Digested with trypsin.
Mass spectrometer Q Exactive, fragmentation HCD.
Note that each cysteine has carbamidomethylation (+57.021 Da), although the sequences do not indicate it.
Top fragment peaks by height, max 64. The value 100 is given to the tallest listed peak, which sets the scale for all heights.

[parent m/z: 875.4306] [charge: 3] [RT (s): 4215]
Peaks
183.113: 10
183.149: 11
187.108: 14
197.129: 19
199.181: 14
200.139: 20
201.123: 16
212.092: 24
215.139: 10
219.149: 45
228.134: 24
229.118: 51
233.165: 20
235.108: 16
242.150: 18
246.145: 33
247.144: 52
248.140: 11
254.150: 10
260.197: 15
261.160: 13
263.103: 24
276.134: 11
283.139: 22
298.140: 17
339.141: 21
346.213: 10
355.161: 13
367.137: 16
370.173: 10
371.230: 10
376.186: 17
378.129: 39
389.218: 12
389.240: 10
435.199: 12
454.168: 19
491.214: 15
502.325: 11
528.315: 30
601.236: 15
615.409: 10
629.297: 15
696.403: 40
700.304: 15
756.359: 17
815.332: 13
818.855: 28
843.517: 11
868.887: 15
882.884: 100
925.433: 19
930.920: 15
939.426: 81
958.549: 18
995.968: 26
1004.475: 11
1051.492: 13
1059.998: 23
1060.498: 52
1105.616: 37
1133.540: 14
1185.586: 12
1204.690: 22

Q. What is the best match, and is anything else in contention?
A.
1. GGDHSFVDFERYPEQIIQFLNL	99%

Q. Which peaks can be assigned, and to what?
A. 246.145 -> y2; 367.137 -> b4; 454.168 -> b5; 601.236 -> b6; 700.304 -> b7; 815.332 -> b8; 818.855 -> b14^2+; 882.884 -> b15^2+; 939.426 -> b16^2+; 995.968 -> b17^2+; 1059.998 -> b18^2+; 1133.540 -> b19^2+; 228.134 -> y2-H2O; 229.118 -> y2-NH3; 930.920 -> b16-NH3^2+; 1051.492 -> b18-NH3^2+; 339.141 -> a4; 355.161 -> int PEQ; 389.218 -> int IQF; 491.214 -> int VDFE; 1060.498 -> b18^2+ iso1

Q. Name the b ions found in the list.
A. b4, b5, b6, b7, b8, b14, b15, b16, b17, b18 and b19.

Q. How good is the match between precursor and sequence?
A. That is an error of -0.3 ppm, since the calculated m/z is 875.4308.